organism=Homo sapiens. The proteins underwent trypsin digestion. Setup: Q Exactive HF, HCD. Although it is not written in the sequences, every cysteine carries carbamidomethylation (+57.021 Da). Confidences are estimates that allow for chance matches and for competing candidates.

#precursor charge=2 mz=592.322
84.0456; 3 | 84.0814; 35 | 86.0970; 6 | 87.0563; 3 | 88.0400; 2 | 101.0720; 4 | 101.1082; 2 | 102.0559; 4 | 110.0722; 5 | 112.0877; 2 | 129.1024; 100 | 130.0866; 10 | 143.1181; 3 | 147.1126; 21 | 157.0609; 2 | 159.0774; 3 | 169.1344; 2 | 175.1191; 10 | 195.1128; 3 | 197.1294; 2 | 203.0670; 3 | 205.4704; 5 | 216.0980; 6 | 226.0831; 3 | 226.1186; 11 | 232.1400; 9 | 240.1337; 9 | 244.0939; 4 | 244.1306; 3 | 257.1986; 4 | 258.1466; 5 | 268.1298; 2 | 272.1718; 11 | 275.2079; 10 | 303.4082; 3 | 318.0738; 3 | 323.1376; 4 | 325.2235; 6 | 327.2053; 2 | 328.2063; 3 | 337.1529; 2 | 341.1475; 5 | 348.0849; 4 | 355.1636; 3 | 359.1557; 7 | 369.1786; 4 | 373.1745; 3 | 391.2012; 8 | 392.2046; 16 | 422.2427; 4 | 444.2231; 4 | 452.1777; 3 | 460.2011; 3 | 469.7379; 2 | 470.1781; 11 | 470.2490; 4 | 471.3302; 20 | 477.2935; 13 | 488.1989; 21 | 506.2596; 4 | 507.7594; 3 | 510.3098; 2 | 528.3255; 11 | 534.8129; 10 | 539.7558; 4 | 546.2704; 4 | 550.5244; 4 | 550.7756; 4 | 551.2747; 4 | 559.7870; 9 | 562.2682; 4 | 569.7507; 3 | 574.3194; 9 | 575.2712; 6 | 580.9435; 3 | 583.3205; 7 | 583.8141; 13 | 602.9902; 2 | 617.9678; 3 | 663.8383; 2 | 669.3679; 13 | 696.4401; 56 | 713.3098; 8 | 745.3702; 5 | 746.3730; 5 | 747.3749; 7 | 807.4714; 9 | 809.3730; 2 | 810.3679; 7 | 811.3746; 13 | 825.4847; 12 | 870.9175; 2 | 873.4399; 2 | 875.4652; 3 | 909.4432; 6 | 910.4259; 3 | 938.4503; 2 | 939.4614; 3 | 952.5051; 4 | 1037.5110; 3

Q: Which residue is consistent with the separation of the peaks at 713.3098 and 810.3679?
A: Difference 97.0581, in line with proline (P) (residue mass 97.0528).

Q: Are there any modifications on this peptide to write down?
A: None to report.

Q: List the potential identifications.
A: DDKEPQPVKK, confident

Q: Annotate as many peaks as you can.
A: 147.11 [y1] | 275.21 [y2] | 471.33 [y4] | 696.44 [y6] | 825.48 [y7] | 477.29 [y8++] | 534.81 [y9++] | 359.16 [b3] | 488.20 [b4] | 713.31 [b6] | 810.37 [b7] | 129.10 [y1-H2O] | 130.09 [y1-NH3] | 257.20 [y2-H2O] | 807.47 [y7-H2O] | 341.15 [b3-H2O] | 88.04 [a1] | 203.07 [a2] | 460.20 [a4] | 583.32 [parent-H2O++] | 325.22 [internal PVK] | 337.15 [internal EPQ-H2O] | 355.16 [internal EPQ] | 373.17 [internal DKE] | 422.24 [internal PQPV] | 84.05 [immonium E-H2O] | 84.08 [immonium K-NH3] | 101.07 [immonium Q] | 101.11 [immonium K] | 102.06 [immonium E]

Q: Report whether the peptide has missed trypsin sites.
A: n = 2; after K3 and K9.

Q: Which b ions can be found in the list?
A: b3, b4, b6 and b7.